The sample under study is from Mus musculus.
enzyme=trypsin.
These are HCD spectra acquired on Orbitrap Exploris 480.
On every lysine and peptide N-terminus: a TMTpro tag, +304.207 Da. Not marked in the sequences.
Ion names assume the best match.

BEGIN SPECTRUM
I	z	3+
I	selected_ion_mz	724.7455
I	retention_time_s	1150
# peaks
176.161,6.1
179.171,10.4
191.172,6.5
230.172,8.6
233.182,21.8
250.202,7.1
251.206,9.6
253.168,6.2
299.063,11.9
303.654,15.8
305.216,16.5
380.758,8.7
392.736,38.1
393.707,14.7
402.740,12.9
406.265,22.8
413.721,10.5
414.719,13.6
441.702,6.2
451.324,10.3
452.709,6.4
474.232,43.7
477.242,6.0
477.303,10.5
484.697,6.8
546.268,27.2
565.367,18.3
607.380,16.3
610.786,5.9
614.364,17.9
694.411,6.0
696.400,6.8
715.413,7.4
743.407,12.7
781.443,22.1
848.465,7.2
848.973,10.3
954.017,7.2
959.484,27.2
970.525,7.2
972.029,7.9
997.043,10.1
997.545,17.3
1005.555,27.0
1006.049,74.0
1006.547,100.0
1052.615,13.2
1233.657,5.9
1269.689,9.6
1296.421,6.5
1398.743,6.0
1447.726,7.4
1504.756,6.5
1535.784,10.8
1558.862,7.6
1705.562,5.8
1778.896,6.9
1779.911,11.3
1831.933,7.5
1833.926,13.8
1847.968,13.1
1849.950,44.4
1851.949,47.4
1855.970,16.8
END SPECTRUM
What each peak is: 451.324 y1+ +K; 565.367 y3+ +GG; 694.411 y4+ +E; 781.443 y5+ +S; 607.380 y6++ +K; 715.413 y8++ +TD; 1558.862 y9+ +E; 848.465 y10++ +H; 406.265 b1+ +T; 477.303 b2+ +A; 614.364 b3+ +H; 743.407 b4+ +E; 959.484 b6+ +TD; 696.400 b7++ +K; 413.721 b5-H2O++; 305.216 whole tag; 848.973 y10++ M+1
Proposed peptide: TAHETDKSEGGK
Assignment confidence: near certain
Mods: only the fixed ones; Elemental formula: C74[13C]21H157N19[15N]6O31; Error: +6.6 ppm; Bonds covered: 9 of 11; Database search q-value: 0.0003; Protein: Chromobox protein homolog 1 (Cbx1, P83917); Residues whose order the peaks leave open: T5-D6